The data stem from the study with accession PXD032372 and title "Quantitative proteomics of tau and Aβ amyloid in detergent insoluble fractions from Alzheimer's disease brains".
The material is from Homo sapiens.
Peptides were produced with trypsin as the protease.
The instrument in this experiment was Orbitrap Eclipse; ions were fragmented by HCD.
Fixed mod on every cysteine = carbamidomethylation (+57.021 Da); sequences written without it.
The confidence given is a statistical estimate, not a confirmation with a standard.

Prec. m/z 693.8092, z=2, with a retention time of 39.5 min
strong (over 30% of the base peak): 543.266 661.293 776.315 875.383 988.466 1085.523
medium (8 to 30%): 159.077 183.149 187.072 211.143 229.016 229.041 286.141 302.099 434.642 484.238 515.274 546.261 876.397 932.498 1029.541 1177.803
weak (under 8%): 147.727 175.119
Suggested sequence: GEDPLVDDQNER
Reliability: 99%
Modifications: none; Calculated mass: 1385.6059 Da; Mass error: -1.5 ppm; Cleavages seen: 8 of 11; From protein: SLIT-ROBO Rho GTPase-activating protein 3 (SRGAP3, O43295); Position in protein: 560-571; Species: Homo sapiens; Observed mass: 1385.604 Da; Order not shown by the fragments: G1-E2, Q9-E11
Interpreted peaks:
175.119 y1
546.261 y4
661.293 y5
776.315 y6
875.383 y7
988.466 y8
1085.523 y9
543.266 y9²⁺
187.072 b2
302.099 b3
159.077 a2
183.149 internal PL-CO
211.143 internal PL